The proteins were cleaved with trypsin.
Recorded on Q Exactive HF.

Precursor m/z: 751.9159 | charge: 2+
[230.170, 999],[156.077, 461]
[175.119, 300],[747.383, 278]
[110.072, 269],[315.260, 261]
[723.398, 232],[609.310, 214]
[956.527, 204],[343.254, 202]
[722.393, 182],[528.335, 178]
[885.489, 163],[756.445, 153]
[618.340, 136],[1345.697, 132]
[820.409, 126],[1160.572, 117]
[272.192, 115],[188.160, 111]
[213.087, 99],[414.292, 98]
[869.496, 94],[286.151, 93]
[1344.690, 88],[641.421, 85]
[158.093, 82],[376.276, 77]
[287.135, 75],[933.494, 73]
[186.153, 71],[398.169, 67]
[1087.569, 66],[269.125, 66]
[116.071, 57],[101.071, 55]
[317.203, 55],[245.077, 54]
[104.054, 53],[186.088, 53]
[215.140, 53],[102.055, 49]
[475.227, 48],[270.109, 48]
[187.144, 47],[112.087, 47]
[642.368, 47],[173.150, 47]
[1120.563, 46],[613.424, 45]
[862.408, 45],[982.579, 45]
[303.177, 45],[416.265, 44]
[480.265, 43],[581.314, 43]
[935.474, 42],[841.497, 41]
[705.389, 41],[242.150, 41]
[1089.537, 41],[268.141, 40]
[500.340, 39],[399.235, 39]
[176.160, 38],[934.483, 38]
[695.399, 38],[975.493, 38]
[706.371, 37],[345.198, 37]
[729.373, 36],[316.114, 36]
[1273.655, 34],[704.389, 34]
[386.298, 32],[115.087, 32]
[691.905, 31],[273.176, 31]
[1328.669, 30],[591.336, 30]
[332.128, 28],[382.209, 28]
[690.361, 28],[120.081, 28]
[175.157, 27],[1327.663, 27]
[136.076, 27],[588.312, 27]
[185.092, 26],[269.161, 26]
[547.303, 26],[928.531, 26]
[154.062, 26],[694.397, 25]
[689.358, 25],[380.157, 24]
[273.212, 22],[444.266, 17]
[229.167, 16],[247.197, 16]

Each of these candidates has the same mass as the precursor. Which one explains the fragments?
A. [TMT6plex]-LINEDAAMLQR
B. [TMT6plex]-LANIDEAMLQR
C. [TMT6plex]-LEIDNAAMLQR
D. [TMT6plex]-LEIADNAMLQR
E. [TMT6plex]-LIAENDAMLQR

B - [TMT6plex]-LANIDEAMLQR.

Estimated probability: 0.99
Marked peaks: immonium Q at 101.071, immonium E at 102.055, immonium M at 104.054, immonium R-NH3 at 112.087, y1-NH3 at 158.093, y1 at 175.119, tag ion at 230.170, y2-NH3 at 286.151, y2 at 303.177, a1 at 315.260, DEA internal at 316.114, EAM internal at 332.128, b1 at 343.254, a2 at 386.298, y3-NH3 at 399.235, b2 at 414.292, y3 at 416.265, a3 at 500.340, b3 at 528.335, y4 at 547.303, a4 at 613.424, y5 at 618.340, b4 at 641.421, y6-H2O at 729.373, y6 at 747.383, b5 at 756.445, y7 at 862.408, b6 at 885.489, a7 at 928.531, b7 at 956.527, y8 at 975.493, b8 at 1087.569, y9 at 1089.537, y10 at 1160.572